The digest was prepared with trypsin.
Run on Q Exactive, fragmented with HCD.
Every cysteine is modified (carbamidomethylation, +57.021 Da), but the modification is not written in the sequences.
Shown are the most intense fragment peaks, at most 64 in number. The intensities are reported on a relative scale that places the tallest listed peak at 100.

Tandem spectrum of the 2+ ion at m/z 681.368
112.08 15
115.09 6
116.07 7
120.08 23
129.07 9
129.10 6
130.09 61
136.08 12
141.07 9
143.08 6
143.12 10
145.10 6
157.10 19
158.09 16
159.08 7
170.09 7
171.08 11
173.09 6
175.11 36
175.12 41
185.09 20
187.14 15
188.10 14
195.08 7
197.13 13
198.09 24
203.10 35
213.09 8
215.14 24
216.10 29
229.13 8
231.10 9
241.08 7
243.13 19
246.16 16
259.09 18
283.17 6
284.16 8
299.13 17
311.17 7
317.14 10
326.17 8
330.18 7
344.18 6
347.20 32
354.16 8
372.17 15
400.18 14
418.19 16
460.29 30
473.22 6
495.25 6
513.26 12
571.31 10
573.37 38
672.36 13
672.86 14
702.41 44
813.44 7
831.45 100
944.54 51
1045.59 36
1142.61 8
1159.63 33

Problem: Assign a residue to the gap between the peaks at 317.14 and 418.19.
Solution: The residue mass of threonine (T) is 101.05, which matches the gap of 101.05.

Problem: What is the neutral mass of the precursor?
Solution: The m/z less the proton mass (1.00728), all multiplied by 2, is 1360.721 Da.

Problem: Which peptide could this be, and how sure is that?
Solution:
1) TTNTLEELLTAR, probability 0.99

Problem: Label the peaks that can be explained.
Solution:
- 145.10: internal TA-CO
- 158.09: y1-NH3
- 173.09: internal TA
- 175.11: a2
- 175.12: y1
- 185.09: b2-H2O
- 187.14: internal TL-CO
- 188.10: internal TN-CO
- 197.13: internal TL-H2O
- 198.09: internal TN-H2O
- 203.10: b2
- 215.14: internal TL
- 216.10: internal TN
- 229.13: y2-NH3
- 231.10: internal EE-CO
- 241.08: internal EE-H2O
- 243.13: internal LE
- 246.16: y2
- 259.09: internal EE
- 299.13: b3-H2O
- 317.14: b3
- 326.17: internal TLE-H2O
- 330.18: y3-NH3
- 344.18: internal TLE
- 347.20: y3
- 354.16: internal LEE-H2O
- 372.17: internal LEE
- 400.18: b4-H2O
- 418.19: b4
- 460.29: y4
- 473.22: internal TLEE
- 513.26: b5-H2O
- 571.31: y10-H2O++
- 573.37: y5
- 672.36: parent-H2O++
- 672.86: parent-NH3++
- 702.41: y6
- 813.44: y7-H2O
- 831.45: y7
- 944.54: y8
- 1045.59: y9
- 1142.61: y10-NH3
- 1159.63: y10

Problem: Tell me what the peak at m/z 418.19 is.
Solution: At m/z 418.19 the ion is b4, which denotes the first 4 residues (TTNT), charge 1+.

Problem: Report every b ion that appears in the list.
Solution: b2, b3 and b4.